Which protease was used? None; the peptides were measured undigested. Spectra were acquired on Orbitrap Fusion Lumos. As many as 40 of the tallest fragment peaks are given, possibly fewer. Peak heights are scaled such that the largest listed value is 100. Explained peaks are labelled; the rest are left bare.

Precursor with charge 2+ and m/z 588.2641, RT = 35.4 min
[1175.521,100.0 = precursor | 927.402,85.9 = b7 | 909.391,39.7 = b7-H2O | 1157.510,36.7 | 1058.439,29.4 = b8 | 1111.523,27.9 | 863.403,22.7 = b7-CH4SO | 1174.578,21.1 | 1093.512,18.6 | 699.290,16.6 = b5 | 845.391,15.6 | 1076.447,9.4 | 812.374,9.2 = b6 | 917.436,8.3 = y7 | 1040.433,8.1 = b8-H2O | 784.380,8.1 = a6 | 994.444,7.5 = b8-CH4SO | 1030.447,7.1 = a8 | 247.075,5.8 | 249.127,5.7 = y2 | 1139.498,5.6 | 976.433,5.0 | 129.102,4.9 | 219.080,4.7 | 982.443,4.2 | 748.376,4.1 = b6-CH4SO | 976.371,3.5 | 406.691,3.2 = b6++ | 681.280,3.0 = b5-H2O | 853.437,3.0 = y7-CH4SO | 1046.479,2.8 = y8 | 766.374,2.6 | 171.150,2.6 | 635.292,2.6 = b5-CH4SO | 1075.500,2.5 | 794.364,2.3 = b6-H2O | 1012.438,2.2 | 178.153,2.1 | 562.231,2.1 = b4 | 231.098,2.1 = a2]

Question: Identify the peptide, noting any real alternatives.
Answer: EEM(+15.99)RHIDMV
Estimated confidence: 0.99

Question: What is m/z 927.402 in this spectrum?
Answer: mz=927.402; ion=b7; description=the first 7 residues (EEMRHID), charge 1+

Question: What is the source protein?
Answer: Hexokinase-2 (HK2, P52789), residues 240 to 248.

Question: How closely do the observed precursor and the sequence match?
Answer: The m/z calculates to 588.2628, so the error is +2.2 ppm.